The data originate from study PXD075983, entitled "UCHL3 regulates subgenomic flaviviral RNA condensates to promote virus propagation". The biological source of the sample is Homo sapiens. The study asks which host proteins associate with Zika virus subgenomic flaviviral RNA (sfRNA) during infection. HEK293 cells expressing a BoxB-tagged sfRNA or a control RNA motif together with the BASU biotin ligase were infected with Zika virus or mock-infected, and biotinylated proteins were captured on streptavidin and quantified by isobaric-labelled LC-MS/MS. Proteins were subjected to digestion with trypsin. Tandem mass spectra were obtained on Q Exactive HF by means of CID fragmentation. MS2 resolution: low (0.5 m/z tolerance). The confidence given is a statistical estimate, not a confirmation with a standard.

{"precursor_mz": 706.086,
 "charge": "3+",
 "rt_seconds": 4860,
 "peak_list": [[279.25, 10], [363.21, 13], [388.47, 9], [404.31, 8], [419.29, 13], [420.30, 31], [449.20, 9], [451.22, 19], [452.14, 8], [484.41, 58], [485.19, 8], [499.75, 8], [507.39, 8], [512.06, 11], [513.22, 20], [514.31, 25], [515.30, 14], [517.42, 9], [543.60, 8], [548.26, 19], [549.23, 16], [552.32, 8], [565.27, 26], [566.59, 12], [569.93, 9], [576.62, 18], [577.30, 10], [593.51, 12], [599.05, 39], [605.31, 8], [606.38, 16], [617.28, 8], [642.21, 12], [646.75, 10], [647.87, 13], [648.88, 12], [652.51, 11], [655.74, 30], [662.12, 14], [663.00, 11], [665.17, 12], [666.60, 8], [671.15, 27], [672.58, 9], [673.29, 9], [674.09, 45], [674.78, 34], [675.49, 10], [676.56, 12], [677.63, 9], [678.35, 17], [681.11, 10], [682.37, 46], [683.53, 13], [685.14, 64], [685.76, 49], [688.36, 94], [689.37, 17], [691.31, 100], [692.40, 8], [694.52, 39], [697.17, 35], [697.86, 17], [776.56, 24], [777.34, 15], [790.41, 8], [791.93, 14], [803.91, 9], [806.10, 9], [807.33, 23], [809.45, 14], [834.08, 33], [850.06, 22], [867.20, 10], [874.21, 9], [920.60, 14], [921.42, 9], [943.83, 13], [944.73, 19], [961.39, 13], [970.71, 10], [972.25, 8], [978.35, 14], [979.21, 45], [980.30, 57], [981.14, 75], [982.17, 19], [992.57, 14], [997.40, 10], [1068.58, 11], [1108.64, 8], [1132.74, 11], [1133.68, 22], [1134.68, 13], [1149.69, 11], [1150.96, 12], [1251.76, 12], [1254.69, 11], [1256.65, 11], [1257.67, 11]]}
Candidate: (tmtpro)-DK(tmtpro)DQTILENK(tmtpro) (prob. 0.99)
Chemical formula: C74[13C]21H161N17[15N]6O29; Calculated monoisotopic mass: 2115.2357 Da; Cleavages seen: 7 of 9; Species: Homo sapiens
Annotation: y4²⁺ at 404.31, b1 at 420.30, y1 at 451.22, y1 13C at 452.14, b3²⁺ at 484.41, b4²⁺ or y2-NH3 at 548.26, y2 at 565.27, b5²⁺ at 599.05, b6²⁺ at 655.74, y3 at 694.52, b8²⁺ at 776.56, y4 at 807.33, y5 at 920.60, y5 13C at 921.42, y7 at 1149.69